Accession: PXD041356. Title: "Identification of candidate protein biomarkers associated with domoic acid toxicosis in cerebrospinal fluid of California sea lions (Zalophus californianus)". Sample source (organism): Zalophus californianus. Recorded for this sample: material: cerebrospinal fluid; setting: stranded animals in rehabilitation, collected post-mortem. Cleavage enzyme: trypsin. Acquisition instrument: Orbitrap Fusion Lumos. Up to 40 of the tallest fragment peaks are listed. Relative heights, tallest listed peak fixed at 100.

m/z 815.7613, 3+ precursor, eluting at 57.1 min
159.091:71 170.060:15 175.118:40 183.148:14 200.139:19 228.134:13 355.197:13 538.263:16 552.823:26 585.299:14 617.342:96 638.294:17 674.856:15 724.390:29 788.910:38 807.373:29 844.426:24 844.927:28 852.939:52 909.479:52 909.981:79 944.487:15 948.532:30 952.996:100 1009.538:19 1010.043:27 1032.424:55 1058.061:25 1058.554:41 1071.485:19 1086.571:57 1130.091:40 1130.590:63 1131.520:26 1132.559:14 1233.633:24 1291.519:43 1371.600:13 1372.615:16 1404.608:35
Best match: WSGPLSLQEVDERPQHALQVR
P(correct): 0.99
Formula: C107H169N33O33; Matched intensity: 74%; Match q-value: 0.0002; Protein match: Phosphatidylethanolamine-binding protein 1 (PEBP1, A0A6J2BRS3); Species: Zalophus californianus; Measured neutral mass: 2444.262 Da; Stretches of unproven order: P14-V20
Ion assignments:
175.118  y1
948.532  y8
552.823  y9²⁺
617.342  y10²⁺
674.856  y11²⁺
724.390  y12²⁺
788.910  y13²⁺
852.939  y14²⁺
909.479  y15²⁺
952.996  y16²⁺
1009.538  y17²⁺
1058.061  y18²⁺
1086.571  y19²⁺
1130.091  y20²⁺
844.426  y14-NH3²⁺
944.487  y16-NH3²⁺
200.139  int QV-CO
228.134  int QV
355.197  int SGPL
159.091  imm W
844.927  y14-NH3²⁺ M+1
909.981  y15²⁺ M+1
1010.043  y17²⁺ M+1
1058.554  y18²⁺ M+1
1130.590  y20²⁺ M+1